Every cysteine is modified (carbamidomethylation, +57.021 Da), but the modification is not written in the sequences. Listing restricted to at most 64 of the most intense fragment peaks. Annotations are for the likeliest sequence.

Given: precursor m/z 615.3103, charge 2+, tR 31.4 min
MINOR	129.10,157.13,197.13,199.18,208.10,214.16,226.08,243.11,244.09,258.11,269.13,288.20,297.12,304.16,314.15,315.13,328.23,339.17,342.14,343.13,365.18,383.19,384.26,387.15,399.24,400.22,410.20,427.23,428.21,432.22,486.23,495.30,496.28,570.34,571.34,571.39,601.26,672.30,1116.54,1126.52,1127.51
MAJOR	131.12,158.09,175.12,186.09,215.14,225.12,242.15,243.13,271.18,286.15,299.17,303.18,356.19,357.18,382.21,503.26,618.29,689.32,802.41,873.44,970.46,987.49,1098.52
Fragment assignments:
y1 +R 175.12
y2 +Q 303.18
y3 +E 432.22
y4 +A 503.26
y5 +D 618.29
y6 +A 689.32
y7 +I 802.41
y8 +A 873.44
y9 +N 987.49
b2 +LQ 242.15
b3 +N 356.19
b4 +A 427.23
y1-NH3 158.09
y2-NH3 286.15
y4-NH3 486.23
y5-NH3 601.26
y6-NH3 672.30
y9-NH3 970.46
y10-NH3 1098.52
b2-NH3 225.12
b3-NH3 339.17
b4-NH3 410.20
a2 214.16
a4 399.24
int(NA) 186.09
int(QN) 243.11
int(EQ) 258.11
int(NAI) 299.17
int(QNA) 314.15
int(ADAE) 387.15
Peptide candidates:
1) LQNAIADAEQR at M+1 [weak, 45%]
2) LQ(deam)NAIADAEQR [weak, 45%]
The extra dalton could be deamidation or an isotope peak.
Observed mass: 1228.606 Da (M+1 peak)

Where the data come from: The sample under study is from Homo sapiens. Conditions of this sample: clinical group: histologically normal; time: adult; material: esophagus; extract: basic reversed-phase peptide fractionation; method: basic reversed-phase fractionation, LTQ Orbitrap Elite; fraction: 23. Fragment ions were generated by HCD.